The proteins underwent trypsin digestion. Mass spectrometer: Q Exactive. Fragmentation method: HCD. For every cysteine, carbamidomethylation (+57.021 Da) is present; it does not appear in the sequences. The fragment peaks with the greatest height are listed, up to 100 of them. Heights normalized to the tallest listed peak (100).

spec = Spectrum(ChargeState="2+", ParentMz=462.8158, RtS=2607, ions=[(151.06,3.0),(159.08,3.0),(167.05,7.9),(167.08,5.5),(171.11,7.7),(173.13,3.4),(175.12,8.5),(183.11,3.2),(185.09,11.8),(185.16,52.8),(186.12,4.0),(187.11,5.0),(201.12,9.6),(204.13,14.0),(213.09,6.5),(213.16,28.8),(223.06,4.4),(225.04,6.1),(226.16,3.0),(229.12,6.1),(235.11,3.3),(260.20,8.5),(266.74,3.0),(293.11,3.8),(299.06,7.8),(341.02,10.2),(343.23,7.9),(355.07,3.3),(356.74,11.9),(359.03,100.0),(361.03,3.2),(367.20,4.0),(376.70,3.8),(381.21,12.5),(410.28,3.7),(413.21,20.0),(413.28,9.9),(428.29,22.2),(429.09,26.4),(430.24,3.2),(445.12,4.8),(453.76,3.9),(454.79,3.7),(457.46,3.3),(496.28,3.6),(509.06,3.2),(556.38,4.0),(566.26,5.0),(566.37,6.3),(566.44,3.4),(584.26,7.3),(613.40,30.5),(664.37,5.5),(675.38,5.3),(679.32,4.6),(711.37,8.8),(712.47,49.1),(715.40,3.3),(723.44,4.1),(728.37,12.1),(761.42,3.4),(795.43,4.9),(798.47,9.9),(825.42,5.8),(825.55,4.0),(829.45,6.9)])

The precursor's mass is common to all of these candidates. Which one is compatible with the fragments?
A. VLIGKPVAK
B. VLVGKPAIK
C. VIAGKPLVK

B
In terms of matched b and y ions, the counts are 5 for A, 9 for B and 6 for C.

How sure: near certain, 99%
Marked peaks: 185.16 is a2, 213.16 is b2, 260.20 is y2, 356.74 is y7^2, 410.28 is y4-H2O, 413.28 is y8^2, 428.29 is y4, 556.38 is y5, 613.40 is y6, 712.47 is y7, 825.55 is y8